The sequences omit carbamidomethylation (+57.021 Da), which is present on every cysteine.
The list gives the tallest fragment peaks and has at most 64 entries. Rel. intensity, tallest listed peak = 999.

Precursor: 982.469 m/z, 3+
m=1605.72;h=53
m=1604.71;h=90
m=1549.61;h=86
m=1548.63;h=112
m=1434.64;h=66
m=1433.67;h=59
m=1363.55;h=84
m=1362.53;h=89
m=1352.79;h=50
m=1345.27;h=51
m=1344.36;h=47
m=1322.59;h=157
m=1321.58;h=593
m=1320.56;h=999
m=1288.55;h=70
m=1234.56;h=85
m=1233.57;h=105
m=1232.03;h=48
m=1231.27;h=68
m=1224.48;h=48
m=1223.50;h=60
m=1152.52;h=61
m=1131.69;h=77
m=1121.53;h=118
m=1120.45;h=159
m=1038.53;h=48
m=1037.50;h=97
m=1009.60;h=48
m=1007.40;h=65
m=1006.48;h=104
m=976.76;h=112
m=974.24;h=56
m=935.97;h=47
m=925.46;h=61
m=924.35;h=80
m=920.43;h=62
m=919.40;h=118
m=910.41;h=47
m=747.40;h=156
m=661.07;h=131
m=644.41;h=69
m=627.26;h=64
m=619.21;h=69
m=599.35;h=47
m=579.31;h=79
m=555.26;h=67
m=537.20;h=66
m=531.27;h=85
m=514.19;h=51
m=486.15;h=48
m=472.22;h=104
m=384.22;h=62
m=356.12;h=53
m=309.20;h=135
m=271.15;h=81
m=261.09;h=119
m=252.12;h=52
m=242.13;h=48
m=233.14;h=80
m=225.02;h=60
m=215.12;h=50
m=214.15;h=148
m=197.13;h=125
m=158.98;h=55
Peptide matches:
1. QLENSLNEFGEK(+8.01)WELNSGDGAFYGPK(+8.01) (0.99)
Modifications: a heavy SILAC label on K12 and a heavy SILAC label on K26 | Molecular formula: C119[13C]12H189N29[15N]4O44 | Cleavages seen: 16 of 25 | Source protein: Threonine--tRNA ligase 1, cytoplasmic (TARS1, P26639) | Residues whose order the peaks leave open: Q1-L2, S5-E8, G10-K12, G18-D19, G20-A21, P25-K26
Peak identities:
imm. W 158.98
a2 214.15
b2-17 225.02
b2 242.13
y2 252.12
y3 309.20
y4 472.22
b5-17 555.26
y5 619.21
y7 747.40
b8-18 910.41
y9 919.40
y9 iso1 920.43
y17^2 935.97
prec-18^3 976.76
y10 1006.48
y10 iso1 1007.40
y18^2 1009.60
y11 1120.45
y11 iso1 1121.53
y22^2 1231.27
y12 1233.57
y12 iso1 1234.56
y23^2 1288.55
y24^2 1352.79
y13 1362.53
y13 iso1 1363.55
y14 1548.63
y14 iso1 1549.61

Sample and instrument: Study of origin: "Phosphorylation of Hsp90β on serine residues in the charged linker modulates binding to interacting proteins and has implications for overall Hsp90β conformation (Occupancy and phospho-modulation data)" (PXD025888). The analysed material came from Homo sapiens. Spectra were acquired on Orbitrap Fusion. Fragments were measured at unit resolution, so match them within 0.5 m/z.